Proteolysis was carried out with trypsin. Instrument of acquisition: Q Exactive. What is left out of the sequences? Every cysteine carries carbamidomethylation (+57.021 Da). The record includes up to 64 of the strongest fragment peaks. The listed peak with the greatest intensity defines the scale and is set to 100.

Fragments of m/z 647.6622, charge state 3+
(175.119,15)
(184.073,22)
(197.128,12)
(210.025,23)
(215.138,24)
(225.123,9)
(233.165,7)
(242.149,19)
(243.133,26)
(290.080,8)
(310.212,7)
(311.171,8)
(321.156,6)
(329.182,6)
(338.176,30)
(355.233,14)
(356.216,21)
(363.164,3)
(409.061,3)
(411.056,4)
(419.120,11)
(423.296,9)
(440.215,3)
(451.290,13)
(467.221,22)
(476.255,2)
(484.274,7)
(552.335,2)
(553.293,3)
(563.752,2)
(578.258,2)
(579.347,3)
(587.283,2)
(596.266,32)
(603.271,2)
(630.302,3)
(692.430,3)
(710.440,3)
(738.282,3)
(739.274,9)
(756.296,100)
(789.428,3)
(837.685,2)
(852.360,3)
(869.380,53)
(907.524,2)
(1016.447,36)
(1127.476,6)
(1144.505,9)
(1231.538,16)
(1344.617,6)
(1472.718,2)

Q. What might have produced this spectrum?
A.
1. ELLIQLSQFLCEEYR | 0.99

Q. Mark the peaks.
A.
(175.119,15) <y1>
(184.073,22) <unassigned>
(197.128,12) <unassigned>
(210.025,23) <unassigned>
(215.138,24) <a2>
(225.123,9) <b2-H2O>
(233.165,7) <unassigned>
(242.149,19) <IQ internal>
(243.133,26) <b2>
(290.080,8) <CE internal>
(310.212,7) <unassigned>
(311.171,8) <QLS-H2O internal>
(321.156,6) <y2-NH3>
(329.182,6) <QLS internal>
(338.176,30) <unassigned>
(355.233,14) <LIQ internal>
(356.216,21) <b3>
(363.164,3) <SQF internal>
(409.061,3) <unassigned>
(411.056,4) <unassigned>
(419.120,11) <CEE internal>
(423.296,9) <unassigned>
(440.215,3) <unassigned>
(451.290,13) <b4-H2O>
(467.221,22) <y3>
(476.255,2) <unassigned>
(484.274,7) <unassigned>
(552.335,2) <unassigned>
(553.293,3) <unassigned>
(563.752,2) <y8-H2O^2>
(578.258,2) <y4-H2O>
(579.347,3) <b5-H2O>
(587.283,2) <unassigned>
(596.266,32) <y4>
(603.271,2) <unassigned>
(630.302,3) <unassigned>
(692.430,3) <b6-H2O>
(710.440,3) <b6>
(738.282,3) <y5-H2O>
(739.274,9) <y5-NH3>
(756.296,100) <y5>
(789.428,3) <unassigned>
(837.685,2) <unassigned>
(852.360,3) <y6-NH3>
(869.380,53) <y6>
(907.524,2) <b8-H2O>
(1016.447,36) <y7>
(1127.476,6) <y8-NH3>
(1144.505,9) <y8>
(1231.538,16) <y9>
(1344.617,6) <y10>
(1472.718,2) <unassigned>